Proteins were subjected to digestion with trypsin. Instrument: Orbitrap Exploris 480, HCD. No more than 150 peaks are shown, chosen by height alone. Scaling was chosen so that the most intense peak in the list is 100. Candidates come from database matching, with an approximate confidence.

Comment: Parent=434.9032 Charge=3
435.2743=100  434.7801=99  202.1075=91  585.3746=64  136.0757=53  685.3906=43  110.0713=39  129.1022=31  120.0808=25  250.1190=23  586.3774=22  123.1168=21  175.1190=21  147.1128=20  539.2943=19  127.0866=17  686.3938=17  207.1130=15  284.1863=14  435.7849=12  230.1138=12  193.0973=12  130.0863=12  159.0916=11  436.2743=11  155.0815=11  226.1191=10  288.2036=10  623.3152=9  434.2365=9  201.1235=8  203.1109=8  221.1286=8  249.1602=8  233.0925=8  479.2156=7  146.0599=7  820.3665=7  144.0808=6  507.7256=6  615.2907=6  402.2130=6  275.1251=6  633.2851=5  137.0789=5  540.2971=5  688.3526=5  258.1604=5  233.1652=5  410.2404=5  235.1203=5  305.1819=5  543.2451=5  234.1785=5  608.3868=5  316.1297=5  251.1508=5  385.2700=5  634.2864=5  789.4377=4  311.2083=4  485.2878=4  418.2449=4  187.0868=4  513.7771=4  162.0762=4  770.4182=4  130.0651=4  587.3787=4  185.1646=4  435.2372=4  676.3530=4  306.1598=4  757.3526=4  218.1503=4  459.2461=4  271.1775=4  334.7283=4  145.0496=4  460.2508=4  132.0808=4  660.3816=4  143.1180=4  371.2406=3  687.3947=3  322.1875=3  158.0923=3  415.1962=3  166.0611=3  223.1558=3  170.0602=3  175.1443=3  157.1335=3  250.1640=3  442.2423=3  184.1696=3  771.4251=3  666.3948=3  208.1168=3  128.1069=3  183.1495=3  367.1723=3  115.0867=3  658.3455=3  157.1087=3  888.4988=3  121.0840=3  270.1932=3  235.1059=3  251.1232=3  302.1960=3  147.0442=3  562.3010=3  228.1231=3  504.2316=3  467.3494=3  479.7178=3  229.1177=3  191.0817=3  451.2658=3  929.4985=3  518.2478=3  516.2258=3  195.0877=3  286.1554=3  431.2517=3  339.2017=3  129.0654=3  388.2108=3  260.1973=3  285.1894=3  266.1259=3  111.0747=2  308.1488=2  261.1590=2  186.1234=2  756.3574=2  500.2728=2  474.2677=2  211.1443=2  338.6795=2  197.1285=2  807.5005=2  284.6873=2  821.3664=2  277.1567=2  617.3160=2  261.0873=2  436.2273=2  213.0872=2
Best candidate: VWEVLHPHSAK (98%)
Elemental formula: C61H91N17O15
Monoisotopic mass: 1301.6881 Da
Mass error: -0.2 ppm
Residues whose order the peaks leave open: V1-W2
What each peak is:
imm(H)	110.07
imm(H)+i	111.07
y1-H2O	129.10
y1-NH3	130.09
y1	147.11
imm(W)	159.09
y2-NH3	201.12
y2	218.15
a2	258.16
b2	286.16
y3	305.18
y6^2	338.68
b3	415.20
y4	442.24
y9-H2O^2	500.27
y5	539.29
y5+i	540.30
y6-H2O	658.35
y6	676.35
y7	789.44
y8	888.50